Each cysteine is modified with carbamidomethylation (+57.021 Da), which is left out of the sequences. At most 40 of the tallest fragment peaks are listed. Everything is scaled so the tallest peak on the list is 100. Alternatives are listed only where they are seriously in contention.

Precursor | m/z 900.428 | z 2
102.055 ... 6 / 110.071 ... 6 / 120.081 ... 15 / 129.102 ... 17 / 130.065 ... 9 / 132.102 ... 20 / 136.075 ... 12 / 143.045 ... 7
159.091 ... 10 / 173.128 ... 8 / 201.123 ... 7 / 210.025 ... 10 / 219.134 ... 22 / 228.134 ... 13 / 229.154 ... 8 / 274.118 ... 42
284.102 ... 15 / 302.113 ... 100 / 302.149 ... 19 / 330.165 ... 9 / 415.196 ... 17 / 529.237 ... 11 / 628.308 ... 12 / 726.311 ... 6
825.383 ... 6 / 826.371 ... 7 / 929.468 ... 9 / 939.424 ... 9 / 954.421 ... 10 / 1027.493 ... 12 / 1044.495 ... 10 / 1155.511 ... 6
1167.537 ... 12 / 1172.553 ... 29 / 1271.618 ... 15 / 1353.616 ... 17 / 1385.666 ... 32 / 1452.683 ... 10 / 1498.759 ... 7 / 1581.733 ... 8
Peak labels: y1+ +L = 132.102, y2+ +S = 219.134, y8+ = 929.468, y9+ +D = 1044.495, y10+ +Q = 1172.553, y11+ +V = 1271.618, y12+ +N = 1385.666, y13+ +I = 1498.759, b2+ +DW = 302.113, b3+ +I = 415.196, b4+ +N = 529.237, b5+ +V = 628.308, b8+ +QDR = 1027.493, b11+ +PND = 1353.616, b12+ +V = 1452.683, b13+ +E = 1581.733, y2-H2O+ = 201.123, y3-H2O+ = 330.165, b2-H2O+ = 284.102, b14-NH3++ = 826.371, a2+ = 274.118, int(IN) = 228.134, imm(E) = 102.055, imm(W) = 159.091
Suggested sequence: DWINVQDRPNDVESL 99%
PTMs: none
Calculated mass: 1798.8486 Da
Bonds covered: 11 of 14
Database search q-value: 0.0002
Protein: RB1-inducible coiled-coil protein 1 (RB1CC1, Q8TDY2)
Residues: 310-324
Organism: Homo sapiens
Order not shown by the fragments: D1-W2, P9-D11

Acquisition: Sample: Homo sapiens. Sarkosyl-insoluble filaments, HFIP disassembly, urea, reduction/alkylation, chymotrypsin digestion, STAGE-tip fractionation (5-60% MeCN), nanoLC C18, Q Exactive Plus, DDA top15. The protease used was chymotrypsin. Acquisition: HCD on Q Exactive Plus.